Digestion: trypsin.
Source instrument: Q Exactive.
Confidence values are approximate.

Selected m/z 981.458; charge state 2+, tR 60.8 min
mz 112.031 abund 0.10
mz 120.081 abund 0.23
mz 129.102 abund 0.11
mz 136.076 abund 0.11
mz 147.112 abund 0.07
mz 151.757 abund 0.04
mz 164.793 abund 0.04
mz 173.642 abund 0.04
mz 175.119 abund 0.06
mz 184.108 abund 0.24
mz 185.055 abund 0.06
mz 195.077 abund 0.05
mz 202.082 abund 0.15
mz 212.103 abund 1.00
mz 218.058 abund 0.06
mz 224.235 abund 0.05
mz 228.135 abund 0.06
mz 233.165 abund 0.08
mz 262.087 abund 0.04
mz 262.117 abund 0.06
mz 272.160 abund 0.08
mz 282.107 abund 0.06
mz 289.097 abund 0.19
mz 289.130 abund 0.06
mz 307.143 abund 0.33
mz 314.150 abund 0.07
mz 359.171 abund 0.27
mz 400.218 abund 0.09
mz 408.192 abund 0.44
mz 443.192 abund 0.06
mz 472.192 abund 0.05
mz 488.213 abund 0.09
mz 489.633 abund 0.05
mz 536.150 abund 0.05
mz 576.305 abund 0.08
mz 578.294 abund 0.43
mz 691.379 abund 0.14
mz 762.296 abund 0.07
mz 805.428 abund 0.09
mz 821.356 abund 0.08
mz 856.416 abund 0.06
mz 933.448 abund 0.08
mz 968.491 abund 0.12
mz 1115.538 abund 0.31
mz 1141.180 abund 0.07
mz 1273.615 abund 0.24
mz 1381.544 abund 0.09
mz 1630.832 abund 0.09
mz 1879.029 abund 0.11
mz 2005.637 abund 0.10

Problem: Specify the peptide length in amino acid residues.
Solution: A total of 17 residues.

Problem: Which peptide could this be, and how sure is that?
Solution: SNPNFESAFYNLGITC(cam)K
Conf.: secure, 99%

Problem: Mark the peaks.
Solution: 120.081 = imm F, 129.102 = y1-18, 136.076 = imm Y, 147.112 = y1, 184.108 = int NP-28, 185.055 = b2-17, 202.082 = b2, 212.103 = int NP, 228.135 = int NL, 262.087 = int TC(cam), 262.117 = int NF, 272.160 = int GIT, 282.107 = b3-17, 289.130 = y2-18, 307.143 = y2, 359.171 = int PNF, 408.192 = y3, 488.213 = int PNFE, 578.294 = y5, 691.379 = y6, 805.428 = y7, 968.491 = y8, 1115.538 = y9, 1273.615 = y11

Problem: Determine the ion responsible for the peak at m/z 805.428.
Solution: m/z: 805.428 | Ion: y7 | Description: the last 7 residues (NLGITCK), charge 1+

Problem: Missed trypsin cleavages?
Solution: No site was missed.

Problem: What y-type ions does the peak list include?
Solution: y1, y2, y3, y5, y6, y7, y8, y9 and y11.